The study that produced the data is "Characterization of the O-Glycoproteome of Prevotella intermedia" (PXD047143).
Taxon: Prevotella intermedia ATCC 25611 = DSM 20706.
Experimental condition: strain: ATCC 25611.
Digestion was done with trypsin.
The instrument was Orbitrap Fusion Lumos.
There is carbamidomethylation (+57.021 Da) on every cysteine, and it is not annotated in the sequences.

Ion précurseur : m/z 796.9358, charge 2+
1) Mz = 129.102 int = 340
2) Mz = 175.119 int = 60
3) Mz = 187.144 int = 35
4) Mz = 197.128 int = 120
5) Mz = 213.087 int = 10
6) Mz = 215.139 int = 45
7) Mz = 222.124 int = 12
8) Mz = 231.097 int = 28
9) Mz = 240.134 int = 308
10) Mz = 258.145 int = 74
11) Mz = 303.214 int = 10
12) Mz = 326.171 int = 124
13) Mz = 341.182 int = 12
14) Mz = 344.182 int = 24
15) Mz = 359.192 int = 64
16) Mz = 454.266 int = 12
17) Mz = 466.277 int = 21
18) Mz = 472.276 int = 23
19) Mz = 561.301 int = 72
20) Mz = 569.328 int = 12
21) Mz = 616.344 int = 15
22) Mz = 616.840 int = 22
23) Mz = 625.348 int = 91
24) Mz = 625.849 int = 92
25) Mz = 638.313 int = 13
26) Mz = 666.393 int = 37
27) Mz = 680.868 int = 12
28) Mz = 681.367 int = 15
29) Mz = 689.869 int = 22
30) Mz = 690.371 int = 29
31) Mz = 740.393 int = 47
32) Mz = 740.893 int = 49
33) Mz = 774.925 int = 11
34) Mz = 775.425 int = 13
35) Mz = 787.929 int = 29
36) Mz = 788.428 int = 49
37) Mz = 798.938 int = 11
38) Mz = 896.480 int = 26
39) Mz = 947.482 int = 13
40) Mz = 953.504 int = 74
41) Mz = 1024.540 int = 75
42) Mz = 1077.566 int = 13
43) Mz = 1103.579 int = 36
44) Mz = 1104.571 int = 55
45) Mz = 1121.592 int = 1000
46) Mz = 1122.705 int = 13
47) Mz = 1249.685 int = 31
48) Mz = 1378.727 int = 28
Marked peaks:
| m/z | ion |
|---|---|
| 175.119 | y1 +R |
| 303.214 | y2 +K |
| 466.277 | y3 +Y |
| 666.393 | y5 +TV |
| 896.480 | y7 +TE |
| 953.504 | y8 +G |
| 1024.540 | y9 +A |
| 1121.592 | y10 +P |
| 561.301 | y10++ |
| 1249.685 | y11 +K |
| 625.348 | y11++ |
| 1378.727 | y12 +E |
| 689.869 | y12++ |
| 740.393 | y13++ +T |
| 215.139 | b2 +IT |
| 344.182 | b3 +E |
| 472.276 | b4 +K |
| 569.328 | b5 +P |
| 1103.579 | y10-H2O |
| 1104.571 | y10-NH3 |
| 616.344 | y11-H2O++ |
| 616.840 | y11-NH3++ |
| 680.868 | y12-H2O++ |
| 197.128 | b2-H2O |
| 326.171 | b3-H2O |
| 454.266 | b4-H2O |
| 187.144 | a2 |
| 787.929 | parent-H2O++ |
| 788.428 | parent-NH3++ |
| 213.087 | int. TE-H2O |
| 231.097 | int. TE |
| 240.134 | int. EK-H2O |
| 258.145 | int. EK |
| 341.182 | int. TEK-H2O |
| 359.192 | int. TEK |
| 625.849 | y11++ 13C |
| 681.367 | y12-H2O++ 13C |
| 690.371 | y12++ 13C |
| 740.893 | y13++ 13C |
Best hit: ITEKPAGTETVYKR
Confidence: 99%
Modified residues: none
Elemental formula: C70H117N19O23
Calculated monoisotopic mass: 1591.8570 Da
Matched intensity: 87%
Bonds covered: 11 of 13
Neutral mass: 1591.857 Da
Residues the ladder does not order: T8-E9, T10-V11